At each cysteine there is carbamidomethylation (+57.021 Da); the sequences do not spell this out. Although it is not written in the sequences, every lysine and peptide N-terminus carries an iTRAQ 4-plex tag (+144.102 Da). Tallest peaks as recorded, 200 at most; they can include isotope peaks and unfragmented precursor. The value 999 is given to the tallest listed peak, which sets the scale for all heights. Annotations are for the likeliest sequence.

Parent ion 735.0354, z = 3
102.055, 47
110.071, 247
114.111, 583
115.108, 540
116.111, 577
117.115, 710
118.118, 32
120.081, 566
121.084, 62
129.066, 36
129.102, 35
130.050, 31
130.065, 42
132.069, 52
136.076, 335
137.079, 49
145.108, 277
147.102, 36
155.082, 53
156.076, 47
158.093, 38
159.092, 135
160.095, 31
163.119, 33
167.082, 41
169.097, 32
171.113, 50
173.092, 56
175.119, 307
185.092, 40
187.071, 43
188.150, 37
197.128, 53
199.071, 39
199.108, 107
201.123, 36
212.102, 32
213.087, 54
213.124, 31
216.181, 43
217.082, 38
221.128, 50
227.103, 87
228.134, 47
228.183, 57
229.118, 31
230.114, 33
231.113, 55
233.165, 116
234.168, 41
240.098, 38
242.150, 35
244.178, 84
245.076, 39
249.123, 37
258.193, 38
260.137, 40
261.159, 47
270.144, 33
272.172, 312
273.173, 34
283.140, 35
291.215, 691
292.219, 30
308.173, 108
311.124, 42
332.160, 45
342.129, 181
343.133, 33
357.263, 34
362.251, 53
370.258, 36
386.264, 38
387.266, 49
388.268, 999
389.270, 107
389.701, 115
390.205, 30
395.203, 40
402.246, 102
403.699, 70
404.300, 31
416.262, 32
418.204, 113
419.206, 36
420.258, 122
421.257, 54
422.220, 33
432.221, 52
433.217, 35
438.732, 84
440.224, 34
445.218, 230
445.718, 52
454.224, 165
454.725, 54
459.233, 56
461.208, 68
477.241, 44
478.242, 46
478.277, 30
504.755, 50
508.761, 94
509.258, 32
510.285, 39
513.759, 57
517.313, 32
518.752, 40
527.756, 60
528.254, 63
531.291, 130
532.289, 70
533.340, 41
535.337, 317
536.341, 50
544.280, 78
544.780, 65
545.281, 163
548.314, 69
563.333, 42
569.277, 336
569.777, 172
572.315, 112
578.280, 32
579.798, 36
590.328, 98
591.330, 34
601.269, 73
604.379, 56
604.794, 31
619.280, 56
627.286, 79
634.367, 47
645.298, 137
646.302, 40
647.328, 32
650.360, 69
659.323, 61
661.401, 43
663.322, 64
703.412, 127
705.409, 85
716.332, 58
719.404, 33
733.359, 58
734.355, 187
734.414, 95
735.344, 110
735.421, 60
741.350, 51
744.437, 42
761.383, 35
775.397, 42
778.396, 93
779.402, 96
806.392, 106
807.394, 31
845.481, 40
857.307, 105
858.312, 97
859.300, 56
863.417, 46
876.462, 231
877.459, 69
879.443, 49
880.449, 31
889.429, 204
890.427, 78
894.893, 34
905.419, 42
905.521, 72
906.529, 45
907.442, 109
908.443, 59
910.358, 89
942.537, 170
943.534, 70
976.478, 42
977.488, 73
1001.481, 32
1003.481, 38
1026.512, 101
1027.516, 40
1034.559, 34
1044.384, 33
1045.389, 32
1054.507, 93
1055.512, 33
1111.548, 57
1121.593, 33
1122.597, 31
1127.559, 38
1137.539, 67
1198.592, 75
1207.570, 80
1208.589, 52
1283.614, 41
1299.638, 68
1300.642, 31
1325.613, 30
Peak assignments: y1+ (291.22) | y2+ (388.27) | y3+ (535.34) | y4+ (650.36) | y5+ (779.40) | y6+ (876.46) | y6++ (438.73) | b3+ (545.28) | b5+ (659.32) | b6+ (806.39) | b6++ (403.70) | b7+ (907.44) | b7++ (454.22) | b8+ (1054.51) | b8++ (527.76) | b9++ (578.28) | y2-H2O+ (370.26) | b3-NH3+ (528.25) | b7-H2O+ (889.43) | b7-H2O++ (445.22) | b8-H2O++ (518.75) | b9-H2O+ (1137.54) | b9-H2O++ (569.28) | b10-H2O+ (1208.59) | b10-H2O++ (604.79) | a6+ (778.40) | a7+ (879.44) | a8+ (1026.51) | int. TA-H2O (155.08) | int. TP-CO (171.11) | int. TA (173.09) | int. TP (199.11) | int. ED-CO (217.08) | int. FT-CO (221.13) | int. PE (227.10) | int. FT-H2O (231.11) | int. ED (245.08) | int. FT (249.12) | int. ATP (270.14) | int. PED (342.13) | E immonium (102.06) | F immonium (120.08) | whole tag (145.11) | reporter (114.11) | reporter (115.11) | reporter (116.11) | reporter (117.12) | reporter 13C (118.12) | F immonium 13C (121.08) | y1+ 13C (292.22) | int. PED 13C (343.13) | y2+ 13C (389.27) | b7-H2O++ 13C (445.72) | b7++ 13C (454.73) | y3+ 13C (536.34) | b9-H2O++ 13C (569.78) | b6+ 13C (807.39) | y6+ 13C (877.46) | a7+ 13C (880.45) | b7-H2O+ 13C (890.43) | b7+ 13C (908.44) | a8+ 13C (1027.52) | b8+ 13C (1055.51)
Possible peptides:
1) REDGGFTFTATPEDFPK (prob. 99%)
Modifications: only the fixed ones; Molecular formula: C94[13C]6H147N23[15N]2O31; Mass error: +0.3 ppm; Bonds covered: 12 of 16; Observed mass: 2202.084 Da; Order taken from the database: R1-D3, A10-T11

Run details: Sample species: Mus musculus. Experimental condition: material: sperm; itraq mix: Cmtm4 knockout and wild type. Digestion: trypsin. Mass spectrometer: Q Exactive.